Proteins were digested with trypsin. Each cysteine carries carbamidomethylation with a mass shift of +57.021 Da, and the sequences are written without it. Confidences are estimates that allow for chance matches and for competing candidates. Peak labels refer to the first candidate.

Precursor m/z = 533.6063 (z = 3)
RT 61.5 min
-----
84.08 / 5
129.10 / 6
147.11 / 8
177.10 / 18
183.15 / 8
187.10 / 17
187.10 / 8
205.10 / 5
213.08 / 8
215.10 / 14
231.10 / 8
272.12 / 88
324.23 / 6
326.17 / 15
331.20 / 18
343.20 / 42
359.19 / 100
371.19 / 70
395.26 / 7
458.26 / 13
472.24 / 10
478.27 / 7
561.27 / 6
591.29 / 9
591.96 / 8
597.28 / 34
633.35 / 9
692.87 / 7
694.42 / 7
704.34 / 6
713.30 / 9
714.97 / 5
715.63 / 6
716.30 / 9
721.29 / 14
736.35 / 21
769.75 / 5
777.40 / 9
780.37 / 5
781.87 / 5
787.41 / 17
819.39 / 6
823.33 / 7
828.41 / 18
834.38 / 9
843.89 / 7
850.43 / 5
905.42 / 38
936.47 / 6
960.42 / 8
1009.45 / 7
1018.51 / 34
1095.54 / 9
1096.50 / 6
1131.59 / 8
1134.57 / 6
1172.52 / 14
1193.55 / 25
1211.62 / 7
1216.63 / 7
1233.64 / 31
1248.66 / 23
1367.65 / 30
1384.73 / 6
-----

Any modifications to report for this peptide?
No modifications to list.

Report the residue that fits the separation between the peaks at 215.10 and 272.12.
A residue mass of 57.02, that of glycine (G), matches the observed gap of 57.02.

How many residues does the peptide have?
Number of residues: 15.

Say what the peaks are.
  561.27 y5
  721.29 y6 +C
  834.38 y7 +L
  905.42 y8 +A
  1018.51 y9 +I
  1131.59 y10 +I
  1384.73 y13 +GVP
  692.87 y13++
  215.10 b2 +DV
  272.12 b3 +G
  371.19 b4 +V
  694.42 b7 +PII
  1211.62 y11-NH3
  187.10 a2

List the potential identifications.
  DVGVPIIALCDANNK | 0.90

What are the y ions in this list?
y5, y6, y7, y8, y9, y10 and y13.

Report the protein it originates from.
Small ribosomal subunit protein uS2 (rps2, A0A1N5TBS9), residues 132 to 146.